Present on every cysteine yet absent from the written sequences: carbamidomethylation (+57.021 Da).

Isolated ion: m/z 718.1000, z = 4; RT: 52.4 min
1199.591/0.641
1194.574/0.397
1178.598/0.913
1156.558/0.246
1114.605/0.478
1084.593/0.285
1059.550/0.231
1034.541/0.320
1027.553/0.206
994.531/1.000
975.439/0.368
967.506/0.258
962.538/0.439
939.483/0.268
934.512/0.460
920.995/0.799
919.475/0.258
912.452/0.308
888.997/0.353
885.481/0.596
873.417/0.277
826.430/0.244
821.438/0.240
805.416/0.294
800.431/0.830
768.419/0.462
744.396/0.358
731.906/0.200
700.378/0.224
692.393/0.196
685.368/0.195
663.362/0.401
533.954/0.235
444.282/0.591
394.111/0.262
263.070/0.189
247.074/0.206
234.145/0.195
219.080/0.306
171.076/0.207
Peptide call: DMM(+15.99)DMLEFAGLHGVKPM(+15.99)IETFPLSK
Conf.: about even, 60%
Alternatives: DM(+15.99)MDMLEFAGLHGVKPM(+15.99)IETFPLSK, less likely, 25%; DMMDM(+15.99)LEFAGLHGVKPM(+15.99)IETFPLSK, less likely, 10%
The fragments leave the site open.
Fragment annotation for the leading candidate:
a(2)+ 219.080
y(2)+ 234.145
b(2)+ 247.074
int M(+15.99)D 263.070
b(3)+ 394.111
y(4)+ 444.282
y(14)+++ 533.954
y(18)+++ 663.362
y(6)+ 692.393
y(13)++ 731.906
y(14)++ 800.431
y(7)+ 821.438
y(16)++ 885.481
y(17)-CH4SO++ 888.997
y(17)++ 920.995
y(8)+ 934.512
y(18)-CH4SO++ 962.538
y(18)++ 994.531
y(10)-CH4SO+ 1114.605
y(10)+ 1178.598

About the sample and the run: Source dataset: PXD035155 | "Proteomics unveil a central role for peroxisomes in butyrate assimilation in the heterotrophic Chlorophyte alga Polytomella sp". The sample originates from Polytomella sp. SAG 198.80. Sample details: strain: SAG 198.80; material: cells; medium: HAP medium with acetate (1 gC/L); time: exponential growth phase. Protease used: trypsin. The instrument was Q Exactive HF.